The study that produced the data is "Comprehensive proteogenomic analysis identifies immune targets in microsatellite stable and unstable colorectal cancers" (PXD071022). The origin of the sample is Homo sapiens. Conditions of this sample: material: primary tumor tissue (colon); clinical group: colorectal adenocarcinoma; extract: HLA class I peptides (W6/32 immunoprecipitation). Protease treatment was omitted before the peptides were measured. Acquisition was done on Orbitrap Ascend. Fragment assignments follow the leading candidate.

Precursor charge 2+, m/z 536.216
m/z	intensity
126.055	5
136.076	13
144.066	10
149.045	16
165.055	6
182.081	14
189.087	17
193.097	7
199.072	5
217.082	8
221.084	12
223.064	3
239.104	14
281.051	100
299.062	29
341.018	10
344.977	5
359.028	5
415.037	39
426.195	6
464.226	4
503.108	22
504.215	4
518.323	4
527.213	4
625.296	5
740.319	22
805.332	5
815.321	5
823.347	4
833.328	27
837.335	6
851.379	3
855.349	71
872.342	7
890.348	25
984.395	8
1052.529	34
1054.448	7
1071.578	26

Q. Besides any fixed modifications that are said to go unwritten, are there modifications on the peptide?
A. No.

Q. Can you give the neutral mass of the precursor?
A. By the relation M = (m/z − 1.00728) × 2, M is 1070.417 Da.

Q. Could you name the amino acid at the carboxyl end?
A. Y, that is, tyrosine.

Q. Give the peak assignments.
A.
mz,ion
182.081,y1 +Y
239.104,y2 +G
625.296,y5 +RTE
740.319,y6 +D
855.349,y7 +D
217.082,b2 +DT
833.328,b7
890.348,b8 +G
837.335,y7-H2O
199.072,b2-H2O
815.321,b7-H2O
872.342,b8-H2O
189.087,a2
805.332,a7
527.213,p-H2O++
136.076,imm. Y

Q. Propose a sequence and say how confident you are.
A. DTDDRTEGY
Certainty: 0.99

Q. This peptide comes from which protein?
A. Zinc transporter ZIP6 (SLC39A6, Q13433), residues 485 to 493.